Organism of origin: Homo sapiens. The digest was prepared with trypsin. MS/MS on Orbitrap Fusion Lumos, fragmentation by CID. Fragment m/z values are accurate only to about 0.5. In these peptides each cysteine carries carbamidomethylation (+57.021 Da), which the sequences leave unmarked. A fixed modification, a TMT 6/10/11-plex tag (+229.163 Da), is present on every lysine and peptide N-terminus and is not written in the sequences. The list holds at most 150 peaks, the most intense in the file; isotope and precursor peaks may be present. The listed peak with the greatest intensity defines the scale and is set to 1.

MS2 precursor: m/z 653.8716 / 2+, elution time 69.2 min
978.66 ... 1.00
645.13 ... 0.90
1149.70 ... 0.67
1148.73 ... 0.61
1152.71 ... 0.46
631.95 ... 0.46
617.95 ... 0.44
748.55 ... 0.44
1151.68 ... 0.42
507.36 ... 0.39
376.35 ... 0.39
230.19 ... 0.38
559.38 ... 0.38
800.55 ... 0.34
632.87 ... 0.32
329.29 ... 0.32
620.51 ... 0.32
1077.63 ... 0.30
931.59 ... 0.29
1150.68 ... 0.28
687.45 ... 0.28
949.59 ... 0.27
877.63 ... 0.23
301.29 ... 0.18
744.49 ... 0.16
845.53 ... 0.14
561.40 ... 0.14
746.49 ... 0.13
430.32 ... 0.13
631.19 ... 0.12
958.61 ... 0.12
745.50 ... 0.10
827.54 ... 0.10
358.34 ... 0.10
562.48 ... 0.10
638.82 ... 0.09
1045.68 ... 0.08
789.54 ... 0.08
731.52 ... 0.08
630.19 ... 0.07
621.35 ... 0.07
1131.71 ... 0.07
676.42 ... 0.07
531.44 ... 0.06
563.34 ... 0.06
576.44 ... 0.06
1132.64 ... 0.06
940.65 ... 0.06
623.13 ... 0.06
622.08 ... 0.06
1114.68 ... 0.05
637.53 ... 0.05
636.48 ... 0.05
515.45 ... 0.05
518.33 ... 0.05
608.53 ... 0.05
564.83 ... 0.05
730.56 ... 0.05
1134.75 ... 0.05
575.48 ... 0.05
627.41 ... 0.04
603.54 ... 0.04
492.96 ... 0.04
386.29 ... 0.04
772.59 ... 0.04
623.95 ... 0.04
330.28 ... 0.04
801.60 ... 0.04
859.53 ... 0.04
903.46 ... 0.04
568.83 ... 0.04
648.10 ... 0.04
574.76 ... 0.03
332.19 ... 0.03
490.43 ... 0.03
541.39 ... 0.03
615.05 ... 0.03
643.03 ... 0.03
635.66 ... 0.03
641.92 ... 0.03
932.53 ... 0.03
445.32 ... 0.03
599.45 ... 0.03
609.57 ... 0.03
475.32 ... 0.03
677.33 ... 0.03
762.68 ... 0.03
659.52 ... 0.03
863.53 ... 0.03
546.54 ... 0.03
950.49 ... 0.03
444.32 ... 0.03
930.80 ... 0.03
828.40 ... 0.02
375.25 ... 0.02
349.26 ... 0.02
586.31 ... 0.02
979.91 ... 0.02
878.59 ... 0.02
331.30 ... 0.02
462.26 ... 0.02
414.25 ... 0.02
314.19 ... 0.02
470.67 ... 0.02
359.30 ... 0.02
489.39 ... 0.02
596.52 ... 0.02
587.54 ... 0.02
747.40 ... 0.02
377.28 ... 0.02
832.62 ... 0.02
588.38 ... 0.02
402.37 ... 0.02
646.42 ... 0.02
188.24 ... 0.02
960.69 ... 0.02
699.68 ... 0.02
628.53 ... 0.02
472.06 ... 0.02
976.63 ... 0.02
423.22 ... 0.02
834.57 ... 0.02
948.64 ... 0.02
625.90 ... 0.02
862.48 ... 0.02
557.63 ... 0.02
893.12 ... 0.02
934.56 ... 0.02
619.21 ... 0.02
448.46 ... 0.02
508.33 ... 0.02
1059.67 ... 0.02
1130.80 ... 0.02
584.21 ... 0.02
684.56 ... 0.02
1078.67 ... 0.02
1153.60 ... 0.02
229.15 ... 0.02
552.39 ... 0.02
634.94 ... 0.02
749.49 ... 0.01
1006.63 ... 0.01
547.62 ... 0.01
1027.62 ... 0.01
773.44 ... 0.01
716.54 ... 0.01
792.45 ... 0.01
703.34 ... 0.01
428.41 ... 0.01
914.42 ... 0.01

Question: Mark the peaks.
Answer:
y3	349.26
y4	462.26
y6	676.42
y7	789.54
y8	949.59
b1	358.34
b2	518.33
b3	631.19
b4	744.49
b5	845.53
b6	958.61
b7	1045.68
y3-NH3	332.19
y4-H2O	444.32
y8-H2O	931.59
b5-H2O	827.54
b8-H2O	1114.68
parent-H2O 2+	645.13
b1 iso1	359.30
y6 iso1	677.33
y8 iso1	950.49

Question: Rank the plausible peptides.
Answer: QCLLTLSSR
P(correct): 99%

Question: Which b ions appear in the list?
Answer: b1, b2, b3, b4, b5, b6 and b7.

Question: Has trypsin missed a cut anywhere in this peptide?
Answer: Zero.

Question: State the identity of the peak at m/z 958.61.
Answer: The ion b6 accounts for m/z 958.61: the first 6 residues (QCLLTL), charge 1+.

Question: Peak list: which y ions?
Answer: y3, y4, y6, y7 and y8.